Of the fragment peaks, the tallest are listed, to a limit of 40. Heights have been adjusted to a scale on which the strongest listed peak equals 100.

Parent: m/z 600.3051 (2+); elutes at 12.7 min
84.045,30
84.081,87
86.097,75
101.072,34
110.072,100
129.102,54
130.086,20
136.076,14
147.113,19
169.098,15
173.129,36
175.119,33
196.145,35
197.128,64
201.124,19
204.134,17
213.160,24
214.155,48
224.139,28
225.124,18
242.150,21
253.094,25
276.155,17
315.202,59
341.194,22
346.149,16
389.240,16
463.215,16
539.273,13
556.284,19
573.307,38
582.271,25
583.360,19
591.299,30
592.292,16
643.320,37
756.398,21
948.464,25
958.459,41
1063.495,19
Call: QLSDLSTNHGK
Confidence in the match: 99%
PTMs: none
Calculated mass: 1198.5942 Da
Bond coverage: 7 of 10
Neutral mass: 1198.596 Da
Stretches of unproven order: Q1-L2, S3-D4, T7-N8
Fragment ions: Q-NH3 immonium 84.05, K-NH3 immonium 84.08, L/I immonium 86.10, a1 101.07, H immonium 110.07, y1-H2O 129.10, y1-NH3 130.09, y1 147.11, internal-LS-CO 173.13, internal-LS 201.12, y2 204.13, a2 214.16, b2-H2O 224.14, b2-NH3 225.12, b2 242.15, y3 341.19, y5 556.28, precursor-H2O(2+) 591.30, y6 643.32, y7 756.40, y9 958.46

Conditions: The digest was prepared with trypsin. Fragmentation = HCD.